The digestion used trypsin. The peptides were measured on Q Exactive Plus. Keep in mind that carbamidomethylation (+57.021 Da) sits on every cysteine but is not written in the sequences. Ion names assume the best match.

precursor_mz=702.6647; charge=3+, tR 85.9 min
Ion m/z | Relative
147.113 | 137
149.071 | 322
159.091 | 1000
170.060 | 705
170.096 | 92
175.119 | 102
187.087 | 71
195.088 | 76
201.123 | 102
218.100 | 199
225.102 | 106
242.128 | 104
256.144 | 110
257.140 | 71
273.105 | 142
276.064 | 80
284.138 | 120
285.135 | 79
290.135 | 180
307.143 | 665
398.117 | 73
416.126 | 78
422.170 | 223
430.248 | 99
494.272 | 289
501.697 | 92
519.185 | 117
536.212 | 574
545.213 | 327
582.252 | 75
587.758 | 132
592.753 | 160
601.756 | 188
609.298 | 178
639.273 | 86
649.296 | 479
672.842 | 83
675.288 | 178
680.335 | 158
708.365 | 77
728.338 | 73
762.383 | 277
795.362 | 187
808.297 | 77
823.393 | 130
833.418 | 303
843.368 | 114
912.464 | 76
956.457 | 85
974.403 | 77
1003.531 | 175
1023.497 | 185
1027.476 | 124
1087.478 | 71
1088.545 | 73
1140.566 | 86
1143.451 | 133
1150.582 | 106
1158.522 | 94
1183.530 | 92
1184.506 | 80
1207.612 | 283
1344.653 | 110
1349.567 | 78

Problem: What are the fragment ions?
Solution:
  147.113 y1 +K
  307.143 y2 +C
  422.170 y3 +D
  536.212 y4 +N
  649.296 y5 +L
  762.383 y6 +L
  833.418 y7 +A
  1003.531 y9 +GL
  1150.582 y10 +F
  1207.612 y11 +G
  672.842 y12++ +H
  519.185 y4-NH3
  290.135 a2
  195.088 int. HG
  201.123 int. LS
  276.064 int. DC
  159.091 imm. W

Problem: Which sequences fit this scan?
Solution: WMDLSEHGFGLALLNDCK (99%)

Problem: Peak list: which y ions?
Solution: y1, y2, y3, y4, y5, y6, y7, y9, y10, y11 and y12.